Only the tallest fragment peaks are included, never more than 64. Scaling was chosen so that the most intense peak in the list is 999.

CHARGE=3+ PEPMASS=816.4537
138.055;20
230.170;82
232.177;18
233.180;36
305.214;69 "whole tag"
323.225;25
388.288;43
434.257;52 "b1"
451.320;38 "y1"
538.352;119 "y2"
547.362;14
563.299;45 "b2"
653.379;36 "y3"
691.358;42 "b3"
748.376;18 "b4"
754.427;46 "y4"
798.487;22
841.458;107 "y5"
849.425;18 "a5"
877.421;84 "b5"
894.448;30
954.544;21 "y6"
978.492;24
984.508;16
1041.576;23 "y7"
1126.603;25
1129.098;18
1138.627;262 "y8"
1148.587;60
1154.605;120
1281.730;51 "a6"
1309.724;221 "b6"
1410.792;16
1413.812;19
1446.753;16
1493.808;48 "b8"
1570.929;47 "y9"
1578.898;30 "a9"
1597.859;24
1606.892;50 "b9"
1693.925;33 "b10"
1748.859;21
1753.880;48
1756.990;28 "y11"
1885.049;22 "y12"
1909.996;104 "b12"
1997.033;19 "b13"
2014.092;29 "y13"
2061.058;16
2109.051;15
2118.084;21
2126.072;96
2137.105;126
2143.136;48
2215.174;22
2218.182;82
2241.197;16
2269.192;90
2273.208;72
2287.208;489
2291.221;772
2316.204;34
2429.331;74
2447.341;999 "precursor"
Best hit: (tmtpro)-EEQGEK(tmtpro)PSLSTDSK(tmtpro) (prob. 99%)
Chemical formula: C86[13C]21H178N20[15N]6O37
Intensity explained: 50%
Bond coverage: 13 of 13
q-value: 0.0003
From protein: Pecanex-like protein 1 (Pcnx1, E9PSU6)
Taxon: Rattus norvegicus
Neutral mass: 2446.339 Da

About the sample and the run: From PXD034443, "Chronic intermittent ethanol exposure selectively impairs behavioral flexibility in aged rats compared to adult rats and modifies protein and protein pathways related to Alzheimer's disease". Species of origin: Rattus norvegicus. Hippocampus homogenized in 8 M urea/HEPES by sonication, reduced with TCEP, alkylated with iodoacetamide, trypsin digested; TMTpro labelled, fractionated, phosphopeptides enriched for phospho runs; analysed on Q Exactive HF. Protease for the digest: trypsin. Tandem mass spectra were obtained on Q Exactive HF.